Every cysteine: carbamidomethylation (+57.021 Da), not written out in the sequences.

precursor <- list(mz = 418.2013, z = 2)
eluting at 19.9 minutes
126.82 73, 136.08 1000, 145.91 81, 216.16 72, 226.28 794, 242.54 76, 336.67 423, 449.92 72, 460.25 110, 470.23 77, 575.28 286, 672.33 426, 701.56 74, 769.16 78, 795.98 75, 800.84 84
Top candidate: YPDNQAK
Confidence: 0.95
Calculated mass: 834.3872 Da; Intensity explained: 59%; Backbone bonds with an ion: 3 of 6
Peaks accounted for:
immonium Y: 136.08
y6(2+): 336.67
y4: 460.25
y5: 575.28
y6: 672.33

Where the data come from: The study's record names Synechocystis sp. PCC 6803 and Chlamydomonas reinhardtii. Conditions of this sample: extract: co-immunoprecipitation eluate, in-gel trypsin digest. Digestion was done with trypsin. The fragmentation method was HCD.